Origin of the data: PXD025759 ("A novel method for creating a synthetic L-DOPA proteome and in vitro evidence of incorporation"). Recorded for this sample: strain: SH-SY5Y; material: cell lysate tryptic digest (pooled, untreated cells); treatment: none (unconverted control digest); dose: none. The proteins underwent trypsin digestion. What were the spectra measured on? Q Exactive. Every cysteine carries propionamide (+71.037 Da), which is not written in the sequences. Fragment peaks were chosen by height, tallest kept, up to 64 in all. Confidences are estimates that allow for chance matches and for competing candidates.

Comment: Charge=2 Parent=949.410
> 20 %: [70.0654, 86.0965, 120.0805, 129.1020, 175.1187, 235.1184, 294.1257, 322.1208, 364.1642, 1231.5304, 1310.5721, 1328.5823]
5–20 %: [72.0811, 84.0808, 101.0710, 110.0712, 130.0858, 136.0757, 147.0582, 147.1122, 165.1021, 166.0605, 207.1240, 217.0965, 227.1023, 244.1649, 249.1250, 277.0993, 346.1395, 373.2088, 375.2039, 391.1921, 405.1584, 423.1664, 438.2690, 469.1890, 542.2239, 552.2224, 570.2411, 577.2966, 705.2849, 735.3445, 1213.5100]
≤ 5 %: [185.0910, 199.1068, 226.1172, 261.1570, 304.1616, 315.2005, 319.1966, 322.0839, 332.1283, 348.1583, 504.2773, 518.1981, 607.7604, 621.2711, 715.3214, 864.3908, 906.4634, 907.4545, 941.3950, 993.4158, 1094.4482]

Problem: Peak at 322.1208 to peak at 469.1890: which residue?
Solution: Gap of 147.0682 observed, consistent with residue mass 147.0684 for phenylalanine (F).

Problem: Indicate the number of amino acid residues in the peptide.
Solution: It contains 15 residues.

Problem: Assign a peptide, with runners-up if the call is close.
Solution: FCFTPHTEEGCLSER
P(correct): 99%
Lower-ranked matches: none close

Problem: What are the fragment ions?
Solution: 70.0654 P immonium, 86.0965 L/I immonium, 110.0712 H immonium, 120.0805 F immonium, 175.1187 y1, 199.1068 internal TP, 207.1240 internal PH-CO, 235.1184 internal PH, 249.1250 internal FT, 294.1257 a2, 304.1616 y2, 322.1208 b2, 391.1921 y3, 405.1584 internal CFT-H2O, 423.1664 internal CFT, 469.1890 b3, 504.2773 y4, 552.2224 b4-H2O, 570.2411 b4, 607.7604 y10-NH3(2+), 715.3214 y12(2+), 735.3445 y6, 864.3908 y7, 993.4158 y8, 1213.5100 y10-H2O, 1231.5304 y10, 1310.5721 y11-H2O, 1328.5823 y11

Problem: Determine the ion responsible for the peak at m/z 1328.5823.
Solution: The ion at m/z 1328.5823 is y11, corresponding to the last 11 residues (PHTEEGCLSER), charge 1+.